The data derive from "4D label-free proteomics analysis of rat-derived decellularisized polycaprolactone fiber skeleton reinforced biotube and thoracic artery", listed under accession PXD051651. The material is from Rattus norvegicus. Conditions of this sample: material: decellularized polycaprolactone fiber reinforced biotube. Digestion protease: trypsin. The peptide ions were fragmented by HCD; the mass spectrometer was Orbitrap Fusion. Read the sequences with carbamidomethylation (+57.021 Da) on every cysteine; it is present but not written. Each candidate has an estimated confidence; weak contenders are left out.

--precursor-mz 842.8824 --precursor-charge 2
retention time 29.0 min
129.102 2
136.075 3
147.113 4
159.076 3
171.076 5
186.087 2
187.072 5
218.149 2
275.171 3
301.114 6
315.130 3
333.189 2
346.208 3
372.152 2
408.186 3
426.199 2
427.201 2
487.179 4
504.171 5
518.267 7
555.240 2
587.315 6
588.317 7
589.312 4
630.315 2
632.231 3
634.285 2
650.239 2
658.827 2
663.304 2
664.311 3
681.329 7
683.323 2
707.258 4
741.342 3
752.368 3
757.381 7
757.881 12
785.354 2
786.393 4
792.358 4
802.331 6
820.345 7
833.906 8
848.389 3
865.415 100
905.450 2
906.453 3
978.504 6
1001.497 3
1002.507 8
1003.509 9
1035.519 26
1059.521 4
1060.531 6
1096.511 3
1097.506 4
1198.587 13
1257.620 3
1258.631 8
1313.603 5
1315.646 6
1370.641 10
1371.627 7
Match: GEQGDYGIP(ox)AYGQTGR (90%)
Molecular formula: C71H105N21O27 | Monoisotopic mass: 1683.7489 Da | Precursor mass error: +0.8 ppm | Explained intensity: 60% | Source protein: Collagen alpha-5(VI) chain (Col6a5, A0A0G2JTX7) | Precursor neutral mass: 1683.750 Da | Order taken from the database: G1-E2, G12-Q13, T14-R16
Matched peaks: 136.075 is Y immonium | 159.076 is a2 | 186.087 is internal QG | 187.072 is b2 | 301.114 is internal QGD | 315.130 is b3 | 333.189 is y3 | 372.152 is b4 | 487.179 is b5 | 518.267 is y5 | 632.231 is b6-H2O | 634.285 is internal P(ox)AYGQT | 650.239 is b6 | 664.311 is y6-NH3 | 681.329 is y6 | 707.258 is b7 | 741.342 is y14-NH3++ | 752.368 is y7 | 802.331 is b8-H2O | 820.345 is b8 | 848.389 is y8-NH3 | 865.415 is y8 | 978.504 is y9 | 1035.519 is y10 | 1198.587 is y11 | 1313.603 is y12 | 1370.641 is y13